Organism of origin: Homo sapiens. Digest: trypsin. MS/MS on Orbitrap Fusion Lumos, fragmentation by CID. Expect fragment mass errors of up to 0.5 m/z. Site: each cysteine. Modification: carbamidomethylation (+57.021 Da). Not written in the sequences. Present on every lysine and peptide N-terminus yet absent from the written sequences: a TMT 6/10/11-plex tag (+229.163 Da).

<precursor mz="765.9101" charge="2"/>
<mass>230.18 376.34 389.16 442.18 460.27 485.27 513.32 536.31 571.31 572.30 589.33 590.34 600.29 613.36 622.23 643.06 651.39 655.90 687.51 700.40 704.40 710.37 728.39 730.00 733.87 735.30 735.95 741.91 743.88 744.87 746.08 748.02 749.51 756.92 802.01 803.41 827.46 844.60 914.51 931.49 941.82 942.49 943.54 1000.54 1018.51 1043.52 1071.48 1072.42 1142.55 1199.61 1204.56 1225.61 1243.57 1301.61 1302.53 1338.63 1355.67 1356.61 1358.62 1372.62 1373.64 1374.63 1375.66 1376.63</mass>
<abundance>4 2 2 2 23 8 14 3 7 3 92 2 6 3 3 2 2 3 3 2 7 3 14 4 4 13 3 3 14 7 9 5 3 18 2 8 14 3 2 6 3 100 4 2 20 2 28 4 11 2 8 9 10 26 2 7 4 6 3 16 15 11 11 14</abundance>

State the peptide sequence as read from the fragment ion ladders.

For the precursor at m/z 765.9101 in charge state 2+, the neutral mass is 1529.806 Da.

We read the y series from the C-terminus, starting from water plus a proton (19.018):
y 389.16: +370.14 = residues not identified by this step
y 460.27: +71.11 = A
y 589.33: +129.06 = E
y 704.40: +115.07 = D
y 803.41: +99.01 = V
y 931.49: +128.08 = Q
y 1018.51: +87.02 = S
y 1204.56: +186.05 = W
End of the y ladder to MH+: 326.25 = P with the terminal +229.16

b series, read from the N-terminus, starting from a proton (1.007):
b2 513.32: +512.31 = a gap, perhaps P + W, after taking off the terminal +229.16
b3 600.29: +86.97 = S
b4 728.39: +128.10 = Q
b5 827.46: +99.07 = V
b6 942.49: +115.03 = D
b7 1071.48: +128.99 = E
b8 1142.55: +71.07 = A
b9 1243.57: +101.02 = T
b10 1356.61: +113.04 = L/I
Last b ion to whole peptide (MH+, less water): 156.19 = R

We match the spectrum to PWSQVDEATIR, calculated mass 1529.804 Da. Note that the steps do not separate L from I.

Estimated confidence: 0.99
Fragment annotation:
389.16  y3
460.27  y4
589.33  y5
704.40  y6
803.41  y7
931.49  y8
1018.51  y9
1204.56  y10
513.32  b2
600.29  b3
728.39  b4
827.46  b5
942.49  b6
1071.48  b7
1142.55  b8
1243.57  b9
1356.61  b10
571.31  y5-H2O
1000.54  y9-H2O
710.37  b4-H2O
1225.61  b9-H2O
1338.63  b10-H2O
485.27  a2
700.40  a4
756.92  p-H2O++
590.34  y5 isotope
943.54  b6 isotope
1072.42  b7 isotope